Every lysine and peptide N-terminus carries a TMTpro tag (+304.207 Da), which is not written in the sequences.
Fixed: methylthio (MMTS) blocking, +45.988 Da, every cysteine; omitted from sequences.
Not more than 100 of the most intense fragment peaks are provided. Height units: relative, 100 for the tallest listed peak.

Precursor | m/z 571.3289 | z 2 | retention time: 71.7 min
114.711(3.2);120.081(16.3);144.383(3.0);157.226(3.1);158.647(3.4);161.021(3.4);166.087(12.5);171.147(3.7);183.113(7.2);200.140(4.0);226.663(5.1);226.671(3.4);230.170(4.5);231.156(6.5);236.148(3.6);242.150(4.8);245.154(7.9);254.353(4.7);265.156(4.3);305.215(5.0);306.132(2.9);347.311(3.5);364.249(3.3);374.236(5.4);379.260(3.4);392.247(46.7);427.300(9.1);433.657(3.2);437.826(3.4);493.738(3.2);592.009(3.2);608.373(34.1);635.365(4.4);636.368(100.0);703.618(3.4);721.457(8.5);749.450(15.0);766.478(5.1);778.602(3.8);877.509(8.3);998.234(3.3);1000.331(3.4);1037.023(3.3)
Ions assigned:
y1 +F: 166.087
y2 +V: 265.156
b1 +S: 392.247
b3 +PF: 636.368
b4 +L: 749.450
b5 +Q: 877.509
a1: 364.249
a3: 608.373
a4: 721.457
LQ internal: 242.150
F immonium: 120.081
whole tag: 305.215
Interpretation: SPFLQVF
Posterior probability: 95%
Alternative assignments: none
Elemental formula: C50[13C]7H85N9[15N]2O13 | Mass error: -6.2 ppm | Bond coverage: 5 of 6 | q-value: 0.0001 | From protein: Protein transport protein Sec23B (SEC23B, Q15437) | Protein's organism: Homo sapiens | Neutral mass: 1140.643 Da

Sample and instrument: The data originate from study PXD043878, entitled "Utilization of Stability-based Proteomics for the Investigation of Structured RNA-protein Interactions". This sample is of Homo sapiens origin. Recorded for this sample: strain: LNCaP; material: nuclear lysate. Digestion enzyme: trypsin. Mass spectrometer: Orbitrap Exploris 480. Fragmentation method: HCD.